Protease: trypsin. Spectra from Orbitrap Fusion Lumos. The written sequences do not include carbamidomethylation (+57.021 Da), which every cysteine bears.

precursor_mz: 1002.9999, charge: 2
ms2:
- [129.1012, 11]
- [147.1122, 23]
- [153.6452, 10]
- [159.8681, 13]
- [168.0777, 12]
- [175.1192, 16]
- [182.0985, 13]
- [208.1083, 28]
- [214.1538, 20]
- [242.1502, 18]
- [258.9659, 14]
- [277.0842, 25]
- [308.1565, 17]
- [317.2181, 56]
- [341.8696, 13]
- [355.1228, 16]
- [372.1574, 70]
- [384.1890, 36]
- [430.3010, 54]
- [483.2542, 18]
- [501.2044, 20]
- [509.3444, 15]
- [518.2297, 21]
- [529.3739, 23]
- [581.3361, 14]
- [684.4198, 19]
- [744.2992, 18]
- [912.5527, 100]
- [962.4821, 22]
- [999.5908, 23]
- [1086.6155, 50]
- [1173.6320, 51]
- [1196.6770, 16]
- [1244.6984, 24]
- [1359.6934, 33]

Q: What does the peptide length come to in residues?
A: 19 residues.

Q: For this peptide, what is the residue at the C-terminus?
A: It is lysine (K).

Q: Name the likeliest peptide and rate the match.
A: QLM(+15.99)EQDASSSPSAQVIGLK
Estimated confidence: confident
Also possible: none

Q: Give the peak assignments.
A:
y9: 912.5527
b3-NH3: 372.1574
y3: 317.2181
y4: 430.3010
y12: 1173.6320
y11: 1086.6155
PSAQ internal: 384.1890
y14: 1359.6934
M(+15.99)E internal: 277.0842
y13: 1244.6984
y10: 999.5908
y1: 147.1122
y5: 529.3739
b4: 518.2297
b4-NH3: 501.2044
a2: 214.1538
b2: 242.1502
b6-NH3: 744.2992
PSAQV internal: 483.2542
y1-H2O: 129.1012

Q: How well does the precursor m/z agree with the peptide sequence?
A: The m/z should be 1002.9990 in theory, so the error is +0.9 ppm.

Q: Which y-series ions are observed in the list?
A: y1, y3, y4, y5, y9, y10, y11, y12, y13 and y14.

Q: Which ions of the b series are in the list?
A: b2 and b4.